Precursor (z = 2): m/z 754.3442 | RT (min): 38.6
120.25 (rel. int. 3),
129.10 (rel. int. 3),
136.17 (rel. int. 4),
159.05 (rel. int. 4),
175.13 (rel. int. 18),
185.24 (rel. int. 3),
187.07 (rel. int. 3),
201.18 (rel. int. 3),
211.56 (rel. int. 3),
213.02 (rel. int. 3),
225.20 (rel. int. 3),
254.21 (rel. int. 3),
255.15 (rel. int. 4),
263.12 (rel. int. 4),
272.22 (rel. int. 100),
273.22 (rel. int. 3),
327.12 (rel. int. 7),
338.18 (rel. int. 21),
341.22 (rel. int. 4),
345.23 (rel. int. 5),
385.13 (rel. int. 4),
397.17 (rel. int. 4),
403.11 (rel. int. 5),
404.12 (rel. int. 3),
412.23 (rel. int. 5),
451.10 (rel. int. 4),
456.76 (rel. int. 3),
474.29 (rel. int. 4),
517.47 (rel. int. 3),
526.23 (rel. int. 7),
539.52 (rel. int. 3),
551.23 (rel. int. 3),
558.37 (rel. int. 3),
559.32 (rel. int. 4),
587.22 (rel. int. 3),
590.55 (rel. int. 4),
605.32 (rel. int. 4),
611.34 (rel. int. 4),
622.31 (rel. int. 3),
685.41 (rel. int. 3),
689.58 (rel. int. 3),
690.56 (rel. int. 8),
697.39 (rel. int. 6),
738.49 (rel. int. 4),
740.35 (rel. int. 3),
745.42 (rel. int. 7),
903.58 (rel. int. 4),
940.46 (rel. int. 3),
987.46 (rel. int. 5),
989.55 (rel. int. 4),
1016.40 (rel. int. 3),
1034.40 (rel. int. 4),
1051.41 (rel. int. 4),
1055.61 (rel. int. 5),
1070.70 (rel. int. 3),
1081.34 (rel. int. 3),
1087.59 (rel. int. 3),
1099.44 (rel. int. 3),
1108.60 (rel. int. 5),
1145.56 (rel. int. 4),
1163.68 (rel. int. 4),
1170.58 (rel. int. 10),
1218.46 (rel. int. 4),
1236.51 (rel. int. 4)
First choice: FDGTALYEHSDPR
Conf.: near certain
PTMs: none | Monoisotopic mass: 1506.6739 Da | Matched intensity: 46% | Cleavages seen: 7 of 12 | Source protein: 1,4-alpha-glucan branching enzyme GlgB (glgB, A0R1Y4) | Protein's organism: Mycolicibacterium smegmatis | Precursor neutral mass: 1506.674 Da | Stretches of unproven order: F1-D2, G3-T4, A5-L6, Y7-E8, S10-D11
Interpreted peaks:
120.25 (rel. int. 3) unassigned,
129.10 (rel. int. 3) unassigned,
136.17 (rel. int. 4) Imm-Y,
159.05 (rel. int. 4) unassigned,
175.13 (rel. int. 18) y1,
185.24 (rel. int. 3) unassigned,
187.07 (rel. int. 3) unassigned,
201.18 (rel. int. 3) unassigned,
211.56 (rel. int. 3) unassigned,
213.02 (rel. int. 3) unassigned,
225.20 (rel. int. 3) unassigned,
254.21 (rel. int. 3) y2-H2O,
255.15 (rel. int. 4) y2-NH3,
263.12 (rel. int. 4) b2,
272.22 (rel. int. 100) y2,
273.22 (rel. int. 3) unassigned,
327.12 (rel. int. 7) unassigned,
338.18 (rel. int. 21) unassigned,
341.22 (rel. int. 4) unassigned,
345.23 (rel. int. 5) unassigned,
385.13 (rel. int. 4) unassigned,
397.17 (rel. int. 4) unassigned,
403.11 (rel. int. 5) b4-H2O,
404.12 (rel. int. 3) unassigned,
412.23 (rel. int. 5) unassigned,
451.10 (rel. int. 4) unassigned,
456.76 (rel. int. 3) unassigned,
474.29 (rel. int. 4) unassigned,
517.47 (rel. int. 3) unassigned,
526.23 (rel. int. 7) unassigned,
539.52 (rel. int. 3) unassigned,
551.23 (rel. int. 3) unassigned,
558.37 (rel. int. 3) unassigned,
559.32 (rel. int. 4) unassigned,
587.22 (rel. int. 3) b6-H2O,
590.55 (rel. int. 4) unassigned,
605.32 (rel. int. 4) b6,
611.34 (rel. int. 4) y5,
622.31 (rel. int. 3) unassigned,
685.41 (rel. int. 3) unassigned,
689.58 (rel. int. 3) unassigned,
690.56 (rel. int. 8) unassigned,
697.39 (rel. int. 6) unassigned,
738.49 (rel. int. 4) unassigned,
740.35 (rel. int. 3) unassigned,
745.42 (rel. int. 7) unassigned,
903.58 (rel. int. 4) unassigned,
940.46 (rel. int. 3) unassigned,
987.46 (rel. int. 5) unassigned,
989.55 (rel. int. 4) unassigned,
1016.40 (rel. int. 3) unassigned,
1034.40 (rel. int. 4) b9,
1051.41 (rel. int. 4) unassigned,
1055.61 (rel. int. 5) unassigned,
1070.70 (rel. int. 3) unassigned,
1081.34 (rel. int. 3) unassigned,
1087.59 (rel. int. 3) y9,
1099.44 (rel. int. 3) unassigned,
1108.60 (rel. int. 5) unassigned,
1145.56 (rel. int. 4) unassigned,
1163.68 (rel. int. 4) unassigned,
1170.58 (rel. int. 10) y10-H2O,
1218.46 (rel. int. 4) b11-H2O,
1236.51 (rel. int. 4) b11

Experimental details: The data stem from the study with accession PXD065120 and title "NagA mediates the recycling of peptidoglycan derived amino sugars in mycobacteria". Organism of origin: Mycolicibacterium smegmatis. Recorded for this sample: material: whole cells; medium: Middlebrook 7H9; time: mid-exponential phase (OD600 0.8); genotype: wild type. Enzymatic digestion was performed using trypsin. Analysis was carried out on Orbitrap Fusion. Fragment masses are of low resolution, good to about 0.5 m/z.